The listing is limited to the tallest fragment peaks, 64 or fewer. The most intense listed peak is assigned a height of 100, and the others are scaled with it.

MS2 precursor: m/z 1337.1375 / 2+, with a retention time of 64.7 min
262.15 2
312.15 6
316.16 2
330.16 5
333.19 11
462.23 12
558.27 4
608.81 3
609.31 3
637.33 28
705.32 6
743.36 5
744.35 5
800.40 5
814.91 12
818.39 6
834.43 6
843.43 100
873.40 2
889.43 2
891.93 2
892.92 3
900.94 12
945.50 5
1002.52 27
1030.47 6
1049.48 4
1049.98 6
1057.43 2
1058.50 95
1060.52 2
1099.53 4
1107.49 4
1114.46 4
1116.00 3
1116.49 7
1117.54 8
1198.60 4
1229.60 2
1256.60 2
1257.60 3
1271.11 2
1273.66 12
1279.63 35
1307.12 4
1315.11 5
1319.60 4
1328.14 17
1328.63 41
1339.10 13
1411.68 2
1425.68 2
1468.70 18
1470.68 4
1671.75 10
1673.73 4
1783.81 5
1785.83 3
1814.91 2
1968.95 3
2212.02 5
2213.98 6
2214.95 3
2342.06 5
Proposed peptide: DTILDWEDSLPDRDLALAD[Carbamidomethyl]EASR, leaning
Measured neutral mass: 2672.260 Da
Fragment annotation:
y2: 262.15
b3-H2O: 312.15
y3-NH3: 316.16
b3: 330.16
y3: 333.19
y4: 462.23
b5: 558.27
y11^2+: 637.33
y6: 705.32
y13^2+: 743.36
b6: 744.35
y7-H2O: 800.40
y7: 818.39
y15-H2O^2+: 834.43
y15^2+: 843.43
b7: 873.40
y8: 889.43
y16-H2O^2+: 891.93
b15^2+: 892.92
y16^2+: 900.94
y9: 1002.52
y18-H2O^2+: 1049.48
y18-NH3^2+: 1049.98
b9-H2O: 1057.43
y18^2+: 1058.50
y10-H2O: 1099.53
y19-NH3^2+: 1107.49
y19^2+: 1116.00
y10: 1117.54
y22-NH3^2+: 1271.11
y11: 1273.66
y22^2+: 1279.63
prec-H2O^2+: 1328.14
prec-NH3^2+: 1328.63
y13-NH3: 1468.70
b14: 1671.75
y16-NH3: 1783.81
b17: 1968.95
b19: 2212.02
y19-NH3: 2213.98

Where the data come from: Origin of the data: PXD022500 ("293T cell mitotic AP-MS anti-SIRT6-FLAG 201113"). The sample was prepared from Homo sapiens. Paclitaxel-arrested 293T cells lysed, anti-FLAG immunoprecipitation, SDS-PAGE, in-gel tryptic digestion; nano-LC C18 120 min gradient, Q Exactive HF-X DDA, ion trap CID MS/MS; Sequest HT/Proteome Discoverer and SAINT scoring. Recorded for this sample: strain: HEK293T; material: cells; treatment: paclitaxel (mitotic arrest); time: mitosis; medium: DMEM with 10% fetal bovine serum; extract: anti-FLAG immunoprecipitation, in-gel digest. Digestion protease: trypsin. The fragmentation method was HCD.